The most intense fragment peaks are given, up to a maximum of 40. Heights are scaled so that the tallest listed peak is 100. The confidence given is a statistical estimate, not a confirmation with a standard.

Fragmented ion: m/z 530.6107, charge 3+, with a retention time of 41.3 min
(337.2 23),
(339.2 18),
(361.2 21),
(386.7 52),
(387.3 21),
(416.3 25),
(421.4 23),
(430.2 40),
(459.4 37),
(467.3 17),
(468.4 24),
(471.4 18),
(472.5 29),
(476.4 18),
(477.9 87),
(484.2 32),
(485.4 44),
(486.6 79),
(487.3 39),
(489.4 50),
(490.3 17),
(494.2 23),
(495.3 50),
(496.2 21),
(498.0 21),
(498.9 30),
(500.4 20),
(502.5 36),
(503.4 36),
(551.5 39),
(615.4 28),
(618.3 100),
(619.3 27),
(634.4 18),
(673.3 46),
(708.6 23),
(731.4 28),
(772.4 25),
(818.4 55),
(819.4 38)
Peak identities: 618.3 is y4; 818.4 is y6; 386.7 is b7++; 489.4 is y3; 673.3 is b6; 430.2 is b8++; 551.5 is b10++; 459.4 is y7++; 731.4 is y5; 615.4 is b11++; 619.3 is y4 isotope; 772.4 is b7; 708.6 is b12++; 337.2 is b6++; 421.4 is b8-H2O++; 361.2 is y2; 490.3 is y3 isotope
Possible sequences:
* LHHEGVVSLEQWR, almost certain, 99%
PTMs: none; Chemical formula: C71H108N22O20; Theoretical neutral mass: 1588.8110 Da; Precursor mass error: -0.5 ppm; Bond coverage: 7 of 12; Stretches of unproven order: L1-V6

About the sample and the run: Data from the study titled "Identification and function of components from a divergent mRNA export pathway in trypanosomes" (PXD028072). Sample: Trypanosoma cruzi Dm28c. The sample: strain: Dm28c; treatment: pull-down bait TcSub2. Enzyme used for proteolysis: trypsin. What were the spectra measured on? LTQ Orbitrap XL ETD. Fragment masses are of low resolution, good to about 0.5 m/z.